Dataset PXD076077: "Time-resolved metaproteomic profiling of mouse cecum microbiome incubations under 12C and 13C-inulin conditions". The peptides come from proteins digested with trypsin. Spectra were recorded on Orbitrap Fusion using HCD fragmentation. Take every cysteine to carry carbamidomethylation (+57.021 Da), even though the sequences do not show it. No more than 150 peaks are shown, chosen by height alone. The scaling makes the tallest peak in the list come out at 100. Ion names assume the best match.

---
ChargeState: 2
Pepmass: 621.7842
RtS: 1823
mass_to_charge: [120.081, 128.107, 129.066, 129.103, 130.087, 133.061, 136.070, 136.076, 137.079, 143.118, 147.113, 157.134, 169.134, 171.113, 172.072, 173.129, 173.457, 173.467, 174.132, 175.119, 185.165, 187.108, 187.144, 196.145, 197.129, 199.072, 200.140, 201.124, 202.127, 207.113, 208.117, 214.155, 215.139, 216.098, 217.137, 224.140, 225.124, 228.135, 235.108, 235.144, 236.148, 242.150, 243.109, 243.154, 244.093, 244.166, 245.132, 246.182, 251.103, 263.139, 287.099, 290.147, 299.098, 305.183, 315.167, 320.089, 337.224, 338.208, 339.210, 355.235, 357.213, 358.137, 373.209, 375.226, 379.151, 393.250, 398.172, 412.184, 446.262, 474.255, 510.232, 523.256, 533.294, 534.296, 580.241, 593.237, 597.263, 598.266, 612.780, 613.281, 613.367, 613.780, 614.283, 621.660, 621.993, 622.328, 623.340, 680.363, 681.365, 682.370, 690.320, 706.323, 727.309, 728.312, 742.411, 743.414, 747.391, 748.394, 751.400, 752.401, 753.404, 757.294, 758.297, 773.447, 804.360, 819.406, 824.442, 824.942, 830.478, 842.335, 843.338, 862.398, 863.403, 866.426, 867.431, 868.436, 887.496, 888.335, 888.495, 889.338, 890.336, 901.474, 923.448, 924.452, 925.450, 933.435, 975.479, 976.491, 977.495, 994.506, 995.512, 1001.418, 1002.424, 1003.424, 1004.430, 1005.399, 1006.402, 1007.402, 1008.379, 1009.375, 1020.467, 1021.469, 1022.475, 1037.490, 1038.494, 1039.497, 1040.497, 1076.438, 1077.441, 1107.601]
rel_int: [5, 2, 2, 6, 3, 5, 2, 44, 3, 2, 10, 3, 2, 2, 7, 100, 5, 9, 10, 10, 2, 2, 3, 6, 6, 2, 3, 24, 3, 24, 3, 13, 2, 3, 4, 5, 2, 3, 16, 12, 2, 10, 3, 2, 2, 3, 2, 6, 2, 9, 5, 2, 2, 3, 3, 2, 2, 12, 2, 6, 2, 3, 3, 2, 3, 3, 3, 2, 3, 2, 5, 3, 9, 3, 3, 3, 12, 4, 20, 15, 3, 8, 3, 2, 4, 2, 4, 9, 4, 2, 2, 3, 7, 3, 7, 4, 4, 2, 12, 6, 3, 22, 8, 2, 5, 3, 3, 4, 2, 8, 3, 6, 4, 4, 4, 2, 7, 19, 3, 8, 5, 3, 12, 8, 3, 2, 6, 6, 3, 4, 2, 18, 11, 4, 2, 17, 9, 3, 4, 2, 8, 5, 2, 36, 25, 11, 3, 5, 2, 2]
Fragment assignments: [(175.119, "y1 +R"), (290.147, "y2 +D"), (510.232, "y4 +GY"), (597.263, "y5 +S"), (757.294, "y6 +C"), (379.151, "y6^2"), (888.335, "y7 +M"), (1001.418, "y8 +L"), (242.150, "b2 +QL"), (355.235, "b3 +L"), (580.241, "y5-NH3"), (224.140, "b2-H2O"), (225.124, "b2-NH3"), (337.224, "b3-H2O"), (338.208, "b3-NH3"), (214.155, "a2"), (612.780, "prec-H2O^2"), (136.076, "imm(Y)"), (137.079, "imm(Y) M+1"), (243.154, "b2 M+1"), (339.210, "b3-NH3 M+1"), (598.266, "y5 M+1"), (613.281, "prec-H2O^2 M+1"), (613.780, "prec-H2O^2 M+2"), (614.283, "prec-H2O^2 M+3"), (758.297, "y6 M+1"), (889.338, "y7 M+1"), (890.336, "y7 M+2"), (1002.424, "y8 M+1"), (1003.424, "y8 M+2"), (1004.430, "y8 M+3")]
Likeliest peptide: QLLMCSGYDR (99%)
Modified residues: only the fixed ones
Formula: C51H83N15O17S2
Precursor error: +0.5 ppm
Explained intensity: 29%
Bonds covered: 7 of 9
Neutral mass: 1241.554 Da
Probably mixed in: YAYDFCDTGK [z=2] - y1 147.113, b2 235.108, y3 305.183, b3 398.172, y6 727.309, y7 842.335, y8 1005.399, y9 1076.438